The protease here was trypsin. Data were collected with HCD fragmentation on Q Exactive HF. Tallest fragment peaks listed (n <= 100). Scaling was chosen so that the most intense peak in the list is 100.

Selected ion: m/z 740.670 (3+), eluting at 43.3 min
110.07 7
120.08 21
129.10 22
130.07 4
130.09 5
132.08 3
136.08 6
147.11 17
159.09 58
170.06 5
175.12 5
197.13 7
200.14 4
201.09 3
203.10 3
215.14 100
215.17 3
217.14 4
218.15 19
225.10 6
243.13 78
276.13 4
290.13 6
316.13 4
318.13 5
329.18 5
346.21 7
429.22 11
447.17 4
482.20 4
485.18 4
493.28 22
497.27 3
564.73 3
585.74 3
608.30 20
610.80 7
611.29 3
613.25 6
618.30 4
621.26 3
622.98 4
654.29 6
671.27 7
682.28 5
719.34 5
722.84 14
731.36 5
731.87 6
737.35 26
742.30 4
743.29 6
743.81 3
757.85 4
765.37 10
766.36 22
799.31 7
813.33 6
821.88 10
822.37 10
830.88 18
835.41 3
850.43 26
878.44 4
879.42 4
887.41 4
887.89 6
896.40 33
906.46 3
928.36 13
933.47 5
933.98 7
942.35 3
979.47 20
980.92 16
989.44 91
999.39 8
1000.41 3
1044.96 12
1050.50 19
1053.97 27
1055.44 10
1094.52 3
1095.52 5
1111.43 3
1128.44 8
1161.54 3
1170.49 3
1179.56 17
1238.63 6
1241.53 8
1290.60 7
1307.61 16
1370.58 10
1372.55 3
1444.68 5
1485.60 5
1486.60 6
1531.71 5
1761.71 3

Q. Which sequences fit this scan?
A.
1) IEWMESHQEAELEDFQAK - 99%

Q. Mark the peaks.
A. y1 147.11, y2 218.15, y3 346.21, y4 493.28, y5 608.30, y6 737.35, y7 850.43, y8 979.47, y9 1050.50, y10 1179.56, y11 1307.61, y12 1444.68, y12++ 722.84, y13 1531.71, y13++ 766.36, y14++ 830.88, y15++ 896.40, y16++ 989.44, y17++ 1053.97, b2 243.13, b3 429.22, b9 1170.49, b9++ 585.74, b10 1241.53, b10++ 621.26, b11 1370.58, y1-H2O 129.10, y1-NH3 130.09, y2-H2O 200.14, y3-NH3 329.18, y6-H2O 719.34, y10-H2O 1161.54, y13-NH3++ 757.85, y14-H2O++ 821.88, y14-NH3++ 822.37, y15-NH3++ 887.89, y16-NH3++ 980.92, y17-H2O++ 1044.96, a2 215.14, int EA 201.09, int SH 225.10, int FQ 276.13, int WM-CO 290.13, int EW 316.13, int WM 318.13, int EWM 447.17, int ESHQ 482.20, immonium H 110.07, immonium F 120.08, immonium W 159.09

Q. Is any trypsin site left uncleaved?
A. None were missed.

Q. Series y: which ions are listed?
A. y1, y2, y3, y4, y5, y6, y7, y8, y9, y10, y11, y12, y13, y14, y15, y16 and y17.

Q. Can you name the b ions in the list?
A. b2, b3, b9, b10 and b11.